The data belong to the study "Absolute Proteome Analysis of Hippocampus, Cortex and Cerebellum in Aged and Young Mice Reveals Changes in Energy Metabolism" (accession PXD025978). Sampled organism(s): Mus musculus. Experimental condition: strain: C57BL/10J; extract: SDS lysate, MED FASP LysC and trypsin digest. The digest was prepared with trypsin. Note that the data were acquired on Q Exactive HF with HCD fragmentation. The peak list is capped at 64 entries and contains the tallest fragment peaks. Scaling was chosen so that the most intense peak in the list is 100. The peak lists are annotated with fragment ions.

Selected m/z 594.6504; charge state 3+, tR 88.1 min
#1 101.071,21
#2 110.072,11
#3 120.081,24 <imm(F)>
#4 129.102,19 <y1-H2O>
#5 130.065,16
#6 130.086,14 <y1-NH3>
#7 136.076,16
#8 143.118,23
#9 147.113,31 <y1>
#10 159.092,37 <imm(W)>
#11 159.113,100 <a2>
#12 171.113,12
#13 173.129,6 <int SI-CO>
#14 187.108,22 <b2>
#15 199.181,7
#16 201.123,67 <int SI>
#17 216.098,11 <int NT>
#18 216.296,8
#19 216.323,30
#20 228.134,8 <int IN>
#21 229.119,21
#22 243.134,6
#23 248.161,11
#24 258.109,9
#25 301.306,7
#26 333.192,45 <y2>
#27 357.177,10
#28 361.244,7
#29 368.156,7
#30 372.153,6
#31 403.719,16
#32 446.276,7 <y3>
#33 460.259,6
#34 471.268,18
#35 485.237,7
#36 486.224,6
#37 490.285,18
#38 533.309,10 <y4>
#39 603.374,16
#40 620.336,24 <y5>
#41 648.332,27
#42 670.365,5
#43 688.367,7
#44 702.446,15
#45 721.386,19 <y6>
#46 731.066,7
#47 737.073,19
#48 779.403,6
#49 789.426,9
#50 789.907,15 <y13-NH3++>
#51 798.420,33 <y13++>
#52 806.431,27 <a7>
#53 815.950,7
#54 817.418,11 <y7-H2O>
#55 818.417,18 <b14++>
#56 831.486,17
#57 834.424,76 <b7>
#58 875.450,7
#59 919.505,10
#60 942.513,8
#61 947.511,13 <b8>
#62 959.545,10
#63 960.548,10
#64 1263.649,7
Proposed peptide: SVFRTGWINTSSIWK 0.99
Chemical formula: C83H124N22O22; Bonds covered: 9 of 14; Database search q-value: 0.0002; Source protein: Isoleucine--tRNA ligase, mitochondrial (Iars2, Q8BIJ6); Protein positions: 857-871; Observed mass: 1780.929 Da; Order taken from the database: S1-V2, F3-W7
Probable co-eluting peptide: DLQEVIELTK (2+), giving b2 229.119, y2 248.161, b3 357.177, y3 361.244, y4 490.285, y5 603.374, y7 831.486, y8 959.545